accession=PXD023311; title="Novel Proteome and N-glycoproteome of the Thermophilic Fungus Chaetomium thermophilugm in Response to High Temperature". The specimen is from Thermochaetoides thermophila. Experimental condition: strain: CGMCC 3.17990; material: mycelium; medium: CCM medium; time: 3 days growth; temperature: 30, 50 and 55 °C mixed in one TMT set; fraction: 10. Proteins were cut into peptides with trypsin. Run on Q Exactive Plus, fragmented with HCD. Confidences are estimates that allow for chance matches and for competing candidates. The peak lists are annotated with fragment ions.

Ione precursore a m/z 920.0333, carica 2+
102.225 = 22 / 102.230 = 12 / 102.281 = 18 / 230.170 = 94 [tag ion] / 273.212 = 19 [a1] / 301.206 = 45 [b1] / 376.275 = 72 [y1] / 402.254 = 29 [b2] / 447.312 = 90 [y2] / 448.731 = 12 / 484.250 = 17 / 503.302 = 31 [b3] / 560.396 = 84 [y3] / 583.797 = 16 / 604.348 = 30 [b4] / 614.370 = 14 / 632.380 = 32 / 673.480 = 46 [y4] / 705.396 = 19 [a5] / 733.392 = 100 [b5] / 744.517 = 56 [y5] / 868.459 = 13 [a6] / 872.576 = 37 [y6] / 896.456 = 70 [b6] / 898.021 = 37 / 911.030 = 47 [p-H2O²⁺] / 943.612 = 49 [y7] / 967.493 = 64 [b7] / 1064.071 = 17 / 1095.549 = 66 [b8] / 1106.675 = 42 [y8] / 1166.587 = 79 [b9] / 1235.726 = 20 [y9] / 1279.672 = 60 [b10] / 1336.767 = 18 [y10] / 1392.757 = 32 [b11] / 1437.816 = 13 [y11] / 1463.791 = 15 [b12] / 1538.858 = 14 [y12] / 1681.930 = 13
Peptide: [+229.1629]-ATTTEYAQAIIAK[+229.1629] - 0.99
PTMs: a TMT 6/10/11-plex tag on the N-terminus and a TMT 6/10/11-plex tag on K13
Chemical formula: C77[13C]8H141N17[15N]2O25
Cleavages seen: 12 of 12
From protein: Isocitrate dehydrogenase [NAD] subunit 2, mitochondrial (CTHT_0033640, G0S5U4)
Precursor neutral mass: 1838.052 Da